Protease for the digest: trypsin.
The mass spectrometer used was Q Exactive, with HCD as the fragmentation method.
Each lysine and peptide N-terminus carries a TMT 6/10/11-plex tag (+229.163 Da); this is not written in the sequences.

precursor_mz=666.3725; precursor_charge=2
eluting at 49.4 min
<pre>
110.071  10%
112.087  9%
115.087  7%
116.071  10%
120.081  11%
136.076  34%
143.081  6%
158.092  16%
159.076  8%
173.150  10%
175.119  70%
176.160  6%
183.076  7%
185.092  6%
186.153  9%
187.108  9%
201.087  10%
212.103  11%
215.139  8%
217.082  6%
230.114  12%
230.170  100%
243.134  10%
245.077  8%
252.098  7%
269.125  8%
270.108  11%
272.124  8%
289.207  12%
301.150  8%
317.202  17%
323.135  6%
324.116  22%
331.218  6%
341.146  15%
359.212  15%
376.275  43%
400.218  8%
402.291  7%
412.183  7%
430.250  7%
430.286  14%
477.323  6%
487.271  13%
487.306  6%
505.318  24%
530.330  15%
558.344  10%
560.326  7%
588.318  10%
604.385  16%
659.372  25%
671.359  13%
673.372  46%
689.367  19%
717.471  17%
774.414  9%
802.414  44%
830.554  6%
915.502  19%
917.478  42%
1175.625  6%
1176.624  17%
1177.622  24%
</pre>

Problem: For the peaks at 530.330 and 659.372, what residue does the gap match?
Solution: Delta = 129.042; match: glutamate (E) (residue mass 129.043).

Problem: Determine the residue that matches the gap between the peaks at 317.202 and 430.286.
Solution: The peaks are 113.084 apart, matching leucine or isoleucine (L/I) with residue mass 113.084.

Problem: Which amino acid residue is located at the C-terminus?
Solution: Arginine, i.e. R.

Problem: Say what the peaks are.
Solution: y1 +R = 175.119; y4 +LLE = 530.330; y5 +E = 659.372; b1 +S = 317.202; b2 +L = 430.286; b3 +Q = 558.344; b4 +D = 673.372; b5 +E = 802.414; b6 +L = 915.502; y1-NH3 = 158.092; y3-NH3 = 400.218; a1 = 289.207; a2 = 402.291; imm R-NH3 = 112.087; tag ion = 230.170

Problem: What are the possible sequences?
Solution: SLQDELLER [near certain]